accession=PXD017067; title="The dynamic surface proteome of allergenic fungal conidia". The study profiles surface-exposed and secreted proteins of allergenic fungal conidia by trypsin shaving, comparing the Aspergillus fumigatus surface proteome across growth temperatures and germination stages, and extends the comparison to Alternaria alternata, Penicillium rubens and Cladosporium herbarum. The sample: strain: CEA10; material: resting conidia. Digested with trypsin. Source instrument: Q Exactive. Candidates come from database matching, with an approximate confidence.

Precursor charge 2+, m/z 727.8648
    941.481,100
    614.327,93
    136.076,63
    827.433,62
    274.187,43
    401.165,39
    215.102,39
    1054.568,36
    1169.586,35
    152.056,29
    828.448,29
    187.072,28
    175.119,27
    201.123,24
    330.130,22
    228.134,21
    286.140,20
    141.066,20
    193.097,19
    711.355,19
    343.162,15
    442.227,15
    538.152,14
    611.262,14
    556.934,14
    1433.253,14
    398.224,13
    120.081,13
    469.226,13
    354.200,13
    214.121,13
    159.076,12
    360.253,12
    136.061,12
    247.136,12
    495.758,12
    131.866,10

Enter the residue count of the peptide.
Residue count: 13.

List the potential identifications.
ADVDLNVNPNEVR
Reliability: 99%

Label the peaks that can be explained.
941.481 [y8], 614.327 [y5], 827.433 [y7], 274.187 [y2], 401.165 [b4], 215.102 [internal DV], 1054.568 [y9], 1169.586 [y10], 187.072 [b2], 175.119 [y1], 330.130 [internal DVD], 228.134 [internal LN], 286.140 [b3], 343.162 [internal DLN], 442.227 [internal VDLN], 611.262 [b6-NH3], 214.121 [internal NV], 159.076 [a2]

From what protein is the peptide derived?
Isopentenyl-diphosphate delta-isomerase idi1 (idi1, Q4WM52, Aspergillus fumigatus), residues 210 to 222.

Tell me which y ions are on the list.
y1, y2, y5, y7, y8, y9 and y10.